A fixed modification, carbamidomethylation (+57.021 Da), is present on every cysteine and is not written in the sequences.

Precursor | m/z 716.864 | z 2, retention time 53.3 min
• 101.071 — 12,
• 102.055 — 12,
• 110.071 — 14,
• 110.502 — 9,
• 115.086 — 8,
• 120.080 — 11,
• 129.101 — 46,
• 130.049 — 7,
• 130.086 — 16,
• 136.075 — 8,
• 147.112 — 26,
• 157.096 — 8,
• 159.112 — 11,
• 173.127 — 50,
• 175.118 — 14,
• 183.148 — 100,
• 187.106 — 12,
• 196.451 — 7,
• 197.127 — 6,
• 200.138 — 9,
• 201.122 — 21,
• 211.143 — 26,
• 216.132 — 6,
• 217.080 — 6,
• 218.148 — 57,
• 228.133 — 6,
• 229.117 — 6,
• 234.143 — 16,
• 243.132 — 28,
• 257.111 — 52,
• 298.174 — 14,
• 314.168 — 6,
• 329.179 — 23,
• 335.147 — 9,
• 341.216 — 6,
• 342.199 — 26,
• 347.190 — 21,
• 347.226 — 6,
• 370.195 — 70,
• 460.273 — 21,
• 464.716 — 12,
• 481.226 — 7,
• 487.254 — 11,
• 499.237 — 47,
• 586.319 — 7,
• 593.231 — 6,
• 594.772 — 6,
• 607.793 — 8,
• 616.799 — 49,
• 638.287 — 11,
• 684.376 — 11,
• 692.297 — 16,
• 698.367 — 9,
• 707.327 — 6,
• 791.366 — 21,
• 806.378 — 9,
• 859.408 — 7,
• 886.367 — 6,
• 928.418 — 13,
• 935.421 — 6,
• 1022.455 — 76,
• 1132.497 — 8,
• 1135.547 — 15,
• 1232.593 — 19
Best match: SIPISEENTDLSK, 0.99
Modified residues: none; Molecular formula: C60H101N15O25; Calculated monoisotopic mass: 1431.7093 Da; Bond coverage: 8 of 12; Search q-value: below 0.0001; Source protein: Desmoglein-2-like (LOC115592030, A0A671UXE2); Protein positions: 387-399; Neutral mass: 1431.713 Da
Peak assignments:
• 101.071 — 12 none,
• 102.055 — 12 imm(E),
• 110.071 — 14 none,
• 110.502 — 9 none,
• 115.086 — 8 none,
• 120.080 — 11 none,
• 129.101 — 46 y_1-H2O,
• 130.049 — 7 none,
• 130.086 — 16 y_1-NH3,
• 136.075 — 8 none,
• 147.112 — 26 y_1,
• 157.096 — 8 none,
• 159.112 — 11 none,
• 173.127 — 50 a_2,
• 175.118 — 14 none,
• 183.148 — 100 none,
• 187.106 — 12 none,
• 196.451 — 7 none,
• 197.127 — 6 none,
• 200.138 — 9 none,
• 201.122 — 21 b_2,
• 211.143 — 26 none,
• 216.132 — 6 y_2-H2O,
• 217.080 — 6 none,
• 218.148 — 57 none,
• 228.133 — 6 none,
• 229.117 — 6 none,
• 234.143 — 16 y_2,
• 243.132 — 28 none,
• 257.111 — 52 none,
• 298.174 — 14 b_3,
• 314.168 — 6 none,
• 329.179 — 23 none,
• 335.147 — 9 none,
• 341.216 — 6 none,
• 342.199 — 26 none,
• 347.190 — 21 none,
• 347.226 — 6 y_3,
• 370.195 — 70 none,
• 460.273 — 21 none,
• 464.716 — 12 none,
• 481.226 — 7 none,
• 487.254 — 11 none,
• 499.237 — 47 none,
• 586.319 — 7 none,
• 593.231 — 6 none,
• 594.772 — 6 none,
• 607.793 — 8 y_11-H2O++,
• 616.799 — 49 y_11++,
• 638.287 — 11 none,
• 684.376 — 11 none,
• 692.297 — 16 none,
• 698.367 — 9 none,
• 707.327 — 6 none,
• 791.366 — 21 none,
• 806.378 — 9 y_7,
• 859.408 — 7 none,
• 886.367 — 6 none,
• 928.418 — 13 none,
• 935.421 — 6 y_8,
• 1022.455 — 76 y_9,
• 1132.497 — 8 none,
• 1135.547 — 15 y_10,
• 1232.593 — 19 y_11

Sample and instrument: Organism: Sparus aurata. Experimental condition: material: skin mucus; treatment: repeated net-handling. Enzymatic digestion was performed using trypsin. These spectra were measured on Q Exactive.